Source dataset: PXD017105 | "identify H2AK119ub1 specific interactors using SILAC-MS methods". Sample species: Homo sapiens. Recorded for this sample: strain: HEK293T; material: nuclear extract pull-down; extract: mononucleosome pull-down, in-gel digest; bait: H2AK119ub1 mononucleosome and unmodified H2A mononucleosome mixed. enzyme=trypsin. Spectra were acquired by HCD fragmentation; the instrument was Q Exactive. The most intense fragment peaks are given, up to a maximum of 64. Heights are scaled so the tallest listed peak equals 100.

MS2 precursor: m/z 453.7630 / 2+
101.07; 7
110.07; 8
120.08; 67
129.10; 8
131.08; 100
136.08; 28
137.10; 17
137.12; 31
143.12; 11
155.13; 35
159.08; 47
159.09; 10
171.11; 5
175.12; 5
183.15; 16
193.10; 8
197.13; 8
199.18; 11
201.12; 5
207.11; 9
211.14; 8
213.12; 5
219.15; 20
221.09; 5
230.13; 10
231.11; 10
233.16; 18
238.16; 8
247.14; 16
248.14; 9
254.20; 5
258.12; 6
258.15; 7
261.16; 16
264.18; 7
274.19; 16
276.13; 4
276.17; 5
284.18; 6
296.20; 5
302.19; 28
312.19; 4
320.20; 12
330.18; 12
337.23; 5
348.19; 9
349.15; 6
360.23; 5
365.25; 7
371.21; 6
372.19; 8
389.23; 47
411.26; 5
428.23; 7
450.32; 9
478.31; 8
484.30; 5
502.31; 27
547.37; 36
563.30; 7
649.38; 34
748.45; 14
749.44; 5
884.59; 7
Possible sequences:
1. SAVFLSFK[Label:13C(6)15N(2)], probability 0.99
Mods: a heavy SILAC label on K8; Elemental formula: C38[13C]6H67N7[15N]2O11; Mass error: +1.4 ppm; Backbone bonds with an ion: 6 of 7; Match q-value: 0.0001; From protein: Lethal(3)malignant brain tumor-like protein 3 (L3MBTL3, Q96JM7); Location: 670-677; Protein's organism: Homo sapiens
Fragment annotation: 120.08 (Imm-F), 131.08 (a2), 137.12 (y1-H2O), 143.12 (AV-CO internal), 155.13 (y1), 159.08 (b2), 171.11 (AV internal), 201.12 (LS internal), 219.15 (VF-CO internal), 233.16 (FL-CO internal), 247.14 (VF internal), 258.15 (b3), 261.16 (FL internal), 284.18 (y2-H2O), 302.19 (y2), 330.18 (FLS-H2O internal), 348.19 (FLS internal), 360.23 (VFL internal), 389.23 (y3), 484.30 (y4-H2O), 502.31 (y4), 649.38 (y5), 748.45 (y6)